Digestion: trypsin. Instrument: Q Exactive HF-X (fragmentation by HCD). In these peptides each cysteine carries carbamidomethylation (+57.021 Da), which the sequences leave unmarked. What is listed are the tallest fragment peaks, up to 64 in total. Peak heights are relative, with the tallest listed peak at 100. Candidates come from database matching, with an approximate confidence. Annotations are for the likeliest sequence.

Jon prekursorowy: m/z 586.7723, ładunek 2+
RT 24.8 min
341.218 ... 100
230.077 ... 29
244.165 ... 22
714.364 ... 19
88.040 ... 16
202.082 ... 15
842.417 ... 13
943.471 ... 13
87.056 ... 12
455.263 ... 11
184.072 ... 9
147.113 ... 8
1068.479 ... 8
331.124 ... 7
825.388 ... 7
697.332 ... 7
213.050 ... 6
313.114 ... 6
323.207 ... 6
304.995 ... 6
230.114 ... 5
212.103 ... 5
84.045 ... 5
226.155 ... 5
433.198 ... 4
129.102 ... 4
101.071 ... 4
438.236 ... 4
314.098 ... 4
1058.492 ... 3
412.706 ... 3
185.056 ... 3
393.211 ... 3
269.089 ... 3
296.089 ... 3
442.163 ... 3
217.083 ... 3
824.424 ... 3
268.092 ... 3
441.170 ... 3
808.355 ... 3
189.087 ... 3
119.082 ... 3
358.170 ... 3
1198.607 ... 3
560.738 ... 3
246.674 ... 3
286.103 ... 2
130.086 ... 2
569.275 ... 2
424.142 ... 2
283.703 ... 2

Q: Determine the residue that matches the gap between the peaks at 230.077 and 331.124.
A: For a gap of 101.047, the match is threonine (T), with residue mass 101.048.

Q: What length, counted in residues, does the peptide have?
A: Residues: 10.

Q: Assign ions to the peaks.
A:
m/z 147.113: y1
m/z 244.165: y2
m/z 341.218: y3
m/z 455.263: y4
m/z 714.364: y6
m/z 842.417: y7
m/z 943.471: y8
m/z 1058.492: y9
m/z 230.077: b2
m/z 331.124: b3
m/z 129.102: y1-18
m/z 130.086: y1-17
m/z 226.155: y2-18
m/z 323.207: y3-18
m/z 438.236: y4-17
m/z 569.275: y5-17
m/z 697.332: y6-17
m/z 825.388: y7-17
m/z 213.050: b2-17
m/z 313.114: b3-18
m/z 314.098: b3-17
m/z 441.170: b4-18
m/z 87.056: a1
m/z 202.082: a2
m/z 189.087: int(DT-28)
m/z 212.103: int(NP)
m/z 217.083: int(DT)
m/z 230.114: int(TQ)
m/z 358.170: int(TQQ)
m/z 84.045: Imm-Q-17
m/z 88.040: Imm-D
m/z 101.071: Imm-Q

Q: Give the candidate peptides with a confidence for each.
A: NDTQQMNPPK (near certain, 99%)

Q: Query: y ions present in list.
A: y1, y2, y3, y4, y6, y7, y8 and y9.

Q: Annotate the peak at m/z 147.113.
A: m/z 147.113 is identified as y1, representing the last residue (K), charge 1+.

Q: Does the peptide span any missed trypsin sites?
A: Count: 0.

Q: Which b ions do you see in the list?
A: b2 and b3.